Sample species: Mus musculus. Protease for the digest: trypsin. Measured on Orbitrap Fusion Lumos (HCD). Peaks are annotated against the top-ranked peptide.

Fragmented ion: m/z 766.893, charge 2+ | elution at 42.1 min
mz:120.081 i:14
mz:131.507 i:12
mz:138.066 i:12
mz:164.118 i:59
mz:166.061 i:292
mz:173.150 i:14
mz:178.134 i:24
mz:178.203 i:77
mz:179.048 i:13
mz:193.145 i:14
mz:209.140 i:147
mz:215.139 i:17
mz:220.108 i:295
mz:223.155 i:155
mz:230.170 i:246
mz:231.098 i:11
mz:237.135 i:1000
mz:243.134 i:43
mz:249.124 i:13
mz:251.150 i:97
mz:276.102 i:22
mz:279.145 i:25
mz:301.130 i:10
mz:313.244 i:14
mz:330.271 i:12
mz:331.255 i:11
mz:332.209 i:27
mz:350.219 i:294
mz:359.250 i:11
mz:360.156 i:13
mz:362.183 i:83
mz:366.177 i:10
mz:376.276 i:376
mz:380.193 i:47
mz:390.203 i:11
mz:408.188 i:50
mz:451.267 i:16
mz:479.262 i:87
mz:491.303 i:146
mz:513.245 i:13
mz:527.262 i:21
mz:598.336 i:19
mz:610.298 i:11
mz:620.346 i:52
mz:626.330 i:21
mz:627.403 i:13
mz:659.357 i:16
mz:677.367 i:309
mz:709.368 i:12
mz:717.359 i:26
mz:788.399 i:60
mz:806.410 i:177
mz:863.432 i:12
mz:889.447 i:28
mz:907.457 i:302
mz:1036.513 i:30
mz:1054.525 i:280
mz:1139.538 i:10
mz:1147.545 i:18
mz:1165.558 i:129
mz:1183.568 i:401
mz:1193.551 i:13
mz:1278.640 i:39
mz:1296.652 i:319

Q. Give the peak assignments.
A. y1 +K(tmt) 376.276, y2 +D 491.303, y3 +E 620.346, y4 +G 677.367, y5 +E 806.410, y6 +T 907.457, y7 +F 1054.525, y8 +E 1183.568, y9 +I 1296.652, y10 2+ +H 717.359, b2 +VH 237.135, b3 +I 350.219, b4 +E 479.262, b5 +F 626.330, y1-NH3 359.250, y4-H2O 659.357, y5-H2O 788.399, y6-H2O 889.447, y7-H2O 1036.513, y8-H2O 1165.558, y9-H2O 1278.640, b3-H2O 332.209, b6-H2O 709.368, a2 209.140, a4 451.267, a5 598.336, int. IE-CO 215.139, int. HI-CO 223.155, int. TE 231.098, int. IE 243.134, int. FT 249.124, int. HI 251.150, int. HIE-H2O 362.183, int. HIE 380.193, int. IEF 390.203, int. HIEF 527.262, imm. F 120.081, whole tag 230.170

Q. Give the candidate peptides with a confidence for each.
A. VHIEFTEGEDK(tmt), probability 99%

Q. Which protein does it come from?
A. Vigilin (Hdlbp, Q8VDJ3), residues 397 to 407.